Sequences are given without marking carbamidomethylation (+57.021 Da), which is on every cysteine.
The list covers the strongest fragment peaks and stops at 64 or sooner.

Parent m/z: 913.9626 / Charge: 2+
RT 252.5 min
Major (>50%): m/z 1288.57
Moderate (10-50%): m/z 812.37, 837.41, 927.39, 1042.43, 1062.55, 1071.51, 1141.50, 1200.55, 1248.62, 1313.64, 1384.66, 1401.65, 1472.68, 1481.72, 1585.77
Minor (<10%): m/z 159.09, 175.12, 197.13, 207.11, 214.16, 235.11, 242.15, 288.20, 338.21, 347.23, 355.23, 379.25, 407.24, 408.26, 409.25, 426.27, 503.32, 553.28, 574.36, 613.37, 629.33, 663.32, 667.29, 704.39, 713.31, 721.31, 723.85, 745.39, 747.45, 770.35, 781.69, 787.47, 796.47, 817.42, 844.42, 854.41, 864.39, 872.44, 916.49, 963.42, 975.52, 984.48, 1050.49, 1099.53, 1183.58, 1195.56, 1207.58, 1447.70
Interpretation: QLLAIFVDDVCSQYR [very high]
Molecular formula: C81H127N21O25S; Calculated monoisotopic mass: 1825.9033 Da; Precursor error: +4.0 ppm; Cleavages seen: 10 of 14; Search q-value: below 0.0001; From protein: [phosphatase 2A protein]-leucine-carboxy methyltransferase (BN1205_059680, B9Q799); Protein positions: 121-135; Organism: Toxoplasma gondii; Neutral mass: 1825.911 Da
Peak labels:
- y1, 175.12
- a2, 214.16
- b2, 242.15
- b3-NH3, 338.21
- b3, 355.23
- b4-H2O, 408.26
- b4-NH3, 409.25
- b4, 426.27
- y4, 553.28
- y5, 713.31
- y6, 812.37
- y8, 1042.43
- y9, 1141.50
- y10, 1288.57
- y11, 1401.65
- y12, 1472.68
- y13, 1585.77

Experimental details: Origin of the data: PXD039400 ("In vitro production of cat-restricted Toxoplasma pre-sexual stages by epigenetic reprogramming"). Organisms in this study: Homo sapiens and Toxoplasma gondii RH. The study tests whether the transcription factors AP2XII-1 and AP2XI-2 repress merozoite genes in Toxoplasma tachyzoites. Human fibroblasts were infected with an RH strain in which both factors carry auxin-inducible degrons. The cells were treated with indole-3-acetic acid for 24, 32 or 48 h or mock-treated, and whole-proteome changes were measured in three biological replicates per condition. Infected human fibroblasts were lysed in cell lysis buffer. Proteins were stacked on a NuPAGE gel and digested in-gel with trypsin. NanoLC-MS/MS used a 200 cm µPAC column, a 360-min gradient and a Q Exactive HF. Conditions of this sample: strain: RH AP2XII-1 mAID / AP2XI-2 mAID; material: infected human foreskin fibroblast cells; genotype: AP2XII-1 and AP2XI-2 conditional double knockdown (auxin-inducible degron); treatment: indole-3-acetic acid (AP2 depletion); time: 48 h; medium: DMEM with 10% fetal bovine serum. The proteins had been digested by trypsin. These spectra were measured on Q Exactive HF.